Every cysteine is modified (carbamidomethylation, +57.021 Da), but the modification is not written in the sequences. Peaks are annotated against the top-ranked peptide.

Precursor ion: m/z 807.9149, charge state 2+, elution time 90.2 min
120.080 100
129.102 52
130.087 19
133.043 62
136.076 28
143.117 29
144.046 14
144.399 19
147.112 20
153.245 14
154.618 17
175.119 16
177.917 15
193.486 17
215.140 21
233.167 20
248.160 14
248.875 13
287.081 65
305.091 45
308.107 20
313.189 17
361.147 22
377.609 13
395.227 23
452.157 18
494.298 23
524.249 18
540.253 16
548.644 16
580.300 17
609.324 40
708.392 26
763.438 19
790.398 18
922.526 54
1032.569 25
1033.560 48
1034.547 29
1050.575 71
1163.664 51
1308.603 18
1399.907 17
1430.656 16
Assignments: 147.112 is y1 | 248.160 is y2 | 395.227 is y3 | 494.298 is y4 | 609.324 is y5 | 708.392 is y6 | 922.526 is y8 | 1050.575 is y9 | 1163.664 is y10 | 305.091 is b3 | 452.157 is b4 | 129.102 is y1-18 | 130.087 is y1-17 | 1032.569 is y9-18 | 1033.560 is y9-17 | 287.081 is b3-18 | 215.140 is internal TL | 308.107 is internal CF | 120.080 is immonium F | 133.043 is immonium C(cam)
Best match: GSCFIQTLVDVFTK
Certainty: confident
PTMs: only the fixed ones; Formula: C73H115N17O22S; Theoretical neutral mass: 1613.8123 Da; Mass error: +1.8 ppm; Intensity explained: 65%; Bond coverage: 10 of 13; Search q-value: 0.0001; From protein: Caspase-14 (CASP14, P31944); Protein positions: 184-197; Taxon: Homo sapiens; Neutral mass: 1613.815 Da; Order taken from the database: G1-C3, T7-L8

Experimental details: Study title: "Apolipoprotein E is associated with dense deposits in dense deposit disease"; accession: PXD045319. Biological source: Homo sapiens. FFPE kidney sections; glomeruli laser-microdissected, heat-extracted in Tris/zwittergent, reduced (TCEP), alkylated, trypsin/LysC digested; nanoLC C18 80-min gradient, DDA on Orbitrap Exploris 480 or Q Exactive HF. Sample details: material: laser-microdissected glomeruli (FFPE kidney biopsy). Digestion was done with trypsin.